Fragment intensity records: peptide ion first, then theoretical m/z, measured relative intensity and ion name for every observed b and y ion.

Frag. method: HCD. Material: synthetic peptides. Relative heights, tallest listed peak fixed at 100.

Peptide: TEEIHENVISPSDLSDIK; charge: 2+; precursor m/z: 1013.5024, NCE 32
<peaks>
147.1128 -- 35 <y1+>
231.0975 -- 40 <b2+>
260.1969 -- 72 <y2+>
360.1401 -- 63 <b3+>
375.2238 -- 16 <y3+>
462.2558 -- 33 <y4+>
473.2242 -- 10 <b4+>
575.3399 -- 56 <y5+>
576.7802 -- 2 <b10++>
610.2831 -- 50 <b5+>
690.3668 -- 11 <y6+>
726.3361 -- 2 <b13++>
739.3257 -- 54 <b6+>
777.3939 -- 44 <y14++>
777.3989 -- 44 <y7+>
826.3941 -- 4 <b15++>
833.9360 -- 6 <y15++>
853.3687 -- 49 <b7+>
874.4517 -- 100 <y8+>
898.4573 -- 5 <y16++>
952.4371 -- 68 <b8+>
961.4836 -- 90 <y9+>
962.9786 -- 1 <y17++>
1065.5211 -- 43 <b9+>
1074.5677 -- 48 <y10+>
1152.5531 -- 24 <b10+>
1173.6361 -- 16 <y11+>
1249.6060 -- 1 <b11+>
1287.6791 -- 29 <y12+>
1416.7217 -- 24 <y13+>
1451.6649 -- 9 <b13+>
1553.7805 -- 15 <y14+>
1564.7489 -- 4 <b14+>
1666.8646 -- 1 <y15+>
1766.8079 -- 10 <b16+>
</peaks>

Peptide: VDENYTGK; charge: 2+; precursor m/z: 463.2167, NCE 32
<peaks>
147.1128 -- 21 <y1+>
204.1343 -- 16 <y2+>
215.1026 -- 28 <b2+>
305.1819 -- 34 <y3+>
468.2453 -- 20 <y4+>
582.2882 -- 27 <y5+>
711.3308 -- 47 <y6+>
826.3577 -- 100 <y7+>
</peaks>

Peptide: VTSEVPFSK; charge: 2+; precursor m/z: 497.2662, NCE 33
<peaks>
147.1128 -- 10 <y1+>
201.1234 -- 20 <b2+>
234.1448 -- 18 <y2+>
381.2133 -- 5 <y3+>
417.1980 -- 3 <b4+>
478.2660 -- 100 <y4+>
577.3344 -- 21 <y5+>
706.3770 -- 8 <y6+>
793.4091 -- 44 <y7+>
894.4567 -- 23 <y8+>
</peaks>

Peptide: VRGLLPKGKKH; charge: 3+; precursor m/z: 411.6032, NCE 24
<peaks>
156.0768 -- 100 <y1+>
235.1477 -- 3 <y4++>
347.7216 -- 16 <y6++>
412.2667 -- 69 <y3+>
426.2823 -- 7 <b4+>
469.2881 -- 10 <y4+>
475.3189 -- 13 <b9++>
539.3664 -- 83 <b5+>
597.3831 -- 4 <y5+>
694.4359 -- 5 <y6+>
764.5141 -- 4 <b7+>
</peaks>

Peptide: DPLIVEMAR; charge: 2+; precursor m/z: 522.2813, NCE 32
<peaks>
175.1190 -- 7 <y1+>
213.0870 -- 25 <b2+>
246.1561 -- 2 <y2+>
326.1711 -- 57 <b3+>
359.6995 -- 1 <y6++>
377.1966 -- 10 <y3+>
439.2551 -- 9 <b4+>
464.7679 -- 6 <y8++>
506.2391 -- 23 <y4+>
538.3235 -- 2 <b5+>
605.3076 -- 100 <y5+>
667.3661 -- 1 <b6+>
718.3916 -- 65 <y6+>
831.4757 -- 24 <y7+>
928.5284 -- 1 <y8+>
</peaks>

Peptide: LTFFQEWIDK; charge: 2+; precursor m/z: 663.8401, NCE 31
<peaks>
147.1128 -- 15 <y1+>
215.1390 -- 45 <b2+>
262.1397 -- 36 <y2+>
362.2074 -- 3 <b3+>
375.2238 -- 18 <y3+>
483.2400 -- 8 <y7++>
556.7742 -- 7 <y8++>
561.3031 -- 38 <y4+>
690.3457 -- 36 <y5+>
818.4043 -- 54 <y6+>
952.4564 -- 3 <b7+>
965.4727 -- 100 <y7+>
1112.5411 -- 85 <y8+>
1213.5887 -- 29 <y9+>
</peaks>

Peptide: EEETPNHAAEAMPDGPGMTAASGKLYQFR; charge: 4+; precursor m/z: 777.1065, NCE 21
<peaks>
175.1190 -- 1 <y1+>
259.0925 -- 3 <b2+>
388.1351 -- 1 <b3+>
489.1827 -- 1 <b4+>
490.2094 -- 1 <b9++>
509.5977 -- 1 <y14+++>
554.7307 -- 3 <b10++>
590.2493 -- 19 <b11++>
599.2980 -- 50 <y17+++>
642.9782 -- 6 <y18+++>
655.7695 -- 10 <b12++>
709.6714 -- 1 <y20+++>
715.3665 -- 1 <y13++>
763.8928 -- 6 <y14++>
792.4036 -- 10 <y15++>
849.9171 -- 7 <y16++>
873.0811 -- 4 <y25+++>
898.4434 -- 100 <y17++>
906.7636 -- 2 <y26+++>
949.7778 -- 3 <y27+++>
963.9637 -- 4 <y18++>
979.4116 -- 1 <b9+>
999.4822 -- 3 <y19++>
1064.0035 -- 1 <y20++>
1108.4541 -- 1 <b10+>
1179.4912 -- 9 <b11+>
1310.5317 -- 9 <b12+>
</peaks>

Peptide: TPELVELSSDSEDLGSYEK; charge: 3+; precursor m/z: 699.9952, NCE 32
<peaks>
147.1128 -- 25 <y1+>
199.1077 -- 25 <b2+>
276.1554 -- 13 <y2+>
328.1503 -- 31 <b3+>
406.1953 -- 11 <y7++>
441.2344 -- 58 <b4+>
540.3028 -- 41 <b5+>
583.2722 -- 85 <y5+>
669.3454 -- 100 <b6+>
696.3563 -- 45 <y6+>
782.4294 -- 43 <b7+>
811.3832 -- 65 <y7+>
869.4615 -- 15 <b8+>
940.4258 -- 13 <y8+>
1027.4579 -- 20 <y9+>
1071.5204 -- 8 <b10+>
1142.4847 -- 12 <y10+>
1158.5525 -- 9 <b11+>
1402.6221 -- 6 <b13+>
</peaks>

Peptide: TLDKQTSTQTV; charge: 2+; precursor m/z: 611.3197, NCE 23
<peaks>
118.0863 -- 6 <y1+>
215.1390 -- 43 <b2+>
219.1339 -- 94 <y2+>
330.1660 -- 16 <b3+>
347.1925 -- 17 <y3+>
438.2271 -- 3 <b8++>
446.7404 -- 11 <y8++>
448.2402 -- 9 <y4+>
458.2609 -- 8 <b4+>
502.2564 -- 36 <b9++>
504.2538 -- 2 <y9++>
535.2722 -- 27 <y5+>
552.7802 -- 100 <b10++>
560.7958 -- 4 <y10++>
586.3195 -- 16 <b5+>
636.3199 -- 8 <y6+>
687.3672 -- 35 <b6+>
764.3785 -- 4 <y7+>
774.3992 -- 21 <b7+>
875.4469 -- 30 <b8+>
892.4734 -- 10 <y8+>
1003.5055 -- 75 <b9+>
1007.5004 -- 60 <y9+>
1104.5531 -- 6 <b10+>
1120.5845 -- 1 <y10+>
</peaks>

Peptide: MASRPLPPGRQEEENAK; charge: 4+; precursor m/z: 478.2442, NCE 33
<peaks>
147.1128 -- 29 <y1+>
218.1499 -- 9 <y2+>
272.1390 -- 5 <b5++>
328.6811 -- 4 <b6++>
332.1928 -- 4 <y3+>
418.8740 -- 3 <y11+++>
446.2180 -- 5 <b4+>
530.7545 -- 8 <y9++>
543.2708 -- 3 <b5+>
569.9639 -- 30 <y15+++>
579.2809 -- 46 <y10++>
590.2780 -- 5 <y5+>
593.6430 -- 100 <y16+++>
627.8073 -- 28 <y11++>
656.3549 -- 19 <b6+>
725.3670 -- 4 <b13++>
732.8757 -- 9 <y13++>
</peaks>